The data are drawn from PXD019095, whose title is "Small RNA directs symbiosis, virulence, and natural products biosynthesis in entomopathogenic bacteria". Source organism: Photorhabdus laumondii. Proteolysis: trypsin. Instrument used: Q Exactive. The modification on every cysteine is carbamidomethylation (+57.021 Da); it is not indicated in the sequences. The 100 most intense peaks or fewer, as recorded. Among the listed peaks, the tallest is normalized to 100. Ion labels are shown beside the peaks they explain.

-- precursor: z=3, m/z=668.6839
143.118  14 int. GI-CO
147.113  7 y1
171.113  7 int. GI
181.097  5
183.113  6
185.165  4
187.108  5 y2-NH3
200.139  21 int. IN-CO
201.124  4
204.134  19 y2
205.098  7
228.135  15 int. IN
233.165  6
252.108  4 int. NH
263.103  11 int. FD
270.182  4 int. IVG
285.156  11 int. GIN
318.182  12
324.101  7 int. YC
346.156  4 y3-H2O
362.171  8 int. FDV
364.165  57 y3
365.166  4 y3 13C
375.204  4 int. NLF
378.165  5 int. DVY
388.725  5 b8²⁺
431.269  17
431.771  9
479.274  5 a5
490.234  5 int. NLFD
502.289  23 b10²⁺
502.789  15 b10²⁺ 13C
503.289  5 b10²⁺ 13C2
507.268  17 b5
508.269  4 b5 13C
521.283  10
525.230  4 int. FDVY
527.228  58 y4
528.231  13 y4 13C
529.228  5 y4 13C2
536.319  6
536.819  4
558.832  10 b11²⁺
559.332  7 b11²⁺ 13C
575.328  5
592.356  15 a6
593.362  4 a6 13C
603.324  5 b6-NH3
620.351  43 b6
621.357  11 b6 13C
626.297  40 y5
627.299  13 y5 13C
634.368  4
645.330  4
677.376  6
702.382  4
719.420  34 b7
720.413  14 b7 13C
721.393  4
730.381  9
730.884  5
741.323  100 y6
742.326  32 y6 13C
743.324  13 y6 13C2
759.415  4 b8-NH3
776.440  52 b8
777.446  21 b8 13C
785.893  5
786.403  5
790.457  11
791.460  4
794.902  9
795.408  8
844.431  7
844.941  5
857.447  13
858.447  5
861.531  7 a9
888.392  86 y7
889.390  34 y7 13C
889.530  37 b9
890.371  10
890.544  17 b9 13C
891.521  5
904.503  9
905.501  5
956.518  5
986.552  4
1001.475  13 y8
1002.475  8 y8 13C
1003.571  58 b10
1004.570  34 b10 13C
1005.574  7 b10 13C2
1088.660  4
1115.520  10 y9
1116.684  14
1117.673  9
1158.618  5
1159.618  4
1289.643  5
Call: VGVNHIVGINLFDVYCGK (99%)
Modified residues: only the fixed ones; Formula: C91H142N24O25S; Theoretical neutral mass: 2003.0299 Da; Share of listed intensity explained: 80%; Bond coverage: 13 of 17; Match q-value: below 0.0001; Taxon: Photorhabdus laumondii; Precursor neutral mass: 2003.030 Da; Order not fixed by the main ion series: V1-H5
Likely co-fragmented peptide: FGIVEGLMTTVHATTATQK/3 at m/z 669.02, with b2 205.098, b3 318.182, y8 857.447, y9 956.518, y11 1158.618, y12 1289.643